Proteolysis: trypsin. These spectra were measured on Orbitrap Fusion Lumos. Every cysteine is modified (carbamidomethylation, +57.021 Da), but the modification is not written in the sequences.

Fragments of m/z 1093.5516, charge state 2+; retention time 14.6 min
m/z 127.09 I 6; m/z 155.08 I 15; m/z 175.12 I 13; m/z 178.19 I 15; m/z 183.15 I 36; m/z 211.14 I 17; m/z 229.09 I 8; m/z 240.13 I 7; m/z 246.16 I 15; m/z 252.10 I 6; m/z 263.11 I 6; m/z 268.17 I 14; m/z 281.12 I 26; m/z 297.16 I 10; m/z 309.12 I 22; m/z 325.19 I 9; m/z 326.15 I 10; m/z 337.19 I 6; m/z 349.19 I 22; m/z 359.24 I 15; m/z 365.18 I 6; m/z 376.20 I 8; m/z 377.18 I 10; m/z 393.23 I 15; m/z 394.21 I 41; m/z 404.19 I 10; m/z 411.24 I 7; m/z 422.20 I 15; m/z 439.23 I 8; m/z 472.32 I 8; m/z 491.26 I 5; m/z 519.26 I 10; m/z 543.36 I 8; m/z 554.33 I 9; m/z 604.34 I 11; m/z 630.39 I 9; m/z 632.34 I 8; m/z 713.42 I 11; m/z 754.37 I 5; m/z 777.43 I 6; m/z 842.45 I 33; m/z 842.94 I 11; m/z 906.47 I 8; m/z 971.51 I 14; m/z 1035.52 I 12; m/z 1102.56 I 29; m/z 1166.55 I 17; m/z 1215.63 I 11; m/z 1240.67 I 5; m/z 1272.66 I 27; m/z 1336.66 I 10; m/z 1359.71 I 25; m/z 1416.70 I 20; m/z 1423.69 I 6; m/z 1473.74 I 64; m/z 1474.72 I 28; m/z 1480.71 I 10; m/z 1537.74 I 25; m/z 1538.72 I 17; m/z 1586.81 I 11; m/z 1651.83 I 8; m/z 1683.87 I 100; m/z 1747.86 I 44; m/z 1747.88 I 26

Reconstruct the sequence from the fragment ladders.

Precursor record: m/z 1093.5516 | charge 2+ | neutral mass 2185.089 Da.

y series, C-terminal residue first, counted from water plus a proton (19.018):
y1 175.12: +156.10 = R
y2 246.16: +71.04 = A
y3 359.24: +113.08 = L/I
y4 472.32: +113.08 = L/I
y5 543.36: +71.04 = A
y6 630.39: +87.03 = S
y7 777.43: +147.04 = M(+15.99)
y8 906.47: +129.04 = E
y9 1035.52: +129.05 = E
y10 1166.55: +131.03 = M
y12 1336.66: +170.11 = a gap, perhaps A + V, or G + L/I
y13 1423.69: +87.03 = S
y14 1480.71: +57.02 = G
y15 1537.74: +57.03 = G
y17 1747.88: +210.14 = a gap, perhaps L/I + P
Spacing between the final y ion and MH+: 438.22 = a gap that this step does not resolve

With a proton (1.007) as the starting point, the b ladder from the N-terminus reads:
b ion 229.09: +228.08 = a gap, perhaps M + P, or N + N
b ion 326.15: +97.06 = P
b ion 439.23: +113.08 = L/I

Sequence with mass gaps: [gap 228.08]PL[gap 210.14]GGS[gap 170.11]MEEM[Oxidation]SALLAR. I and L are not distinguished.

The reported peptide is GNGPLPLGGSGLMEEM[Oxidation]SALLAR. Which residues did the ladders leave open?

- GNG: calculated 228.086, observed 228.08
- PL: calculated 210.137, observed 210.14
- GL: calculated 170.106, observed 170.11
Its calculated mass is 2185.087 Da, and the precursor gives 2185.089.

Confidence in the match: 98%
Annotated peaks: 175.12: y1, 229.09: b3, 246.16: y2, 268.17: internal GPL, 309.12: b4-NH3, 325.19: internal PLGG, 326.15: b4, 359.24: y3, 411.24: a5, 422.20: b5-NH3, 439.23: b5, 472.32: y4, 519.26: b6-NH3, 543.36: y5, 630.39: y6, 632.34: b7-NH3, 713.42: y7-CH4SO, 777.43: y7, 906.47: y8, 1035.52: y9, 1102.56: y10-CH4SO, 1166.55: y10, 1272.66: y12-CH4SO, 1336.66: y12, 1423.69: y13, 1473.74: y15-CH4SO, 1480.71: y14, 1537.74: y15, 1538.72: b16-H2O, 1683.87: y17-CH4SO, 1747.88: y17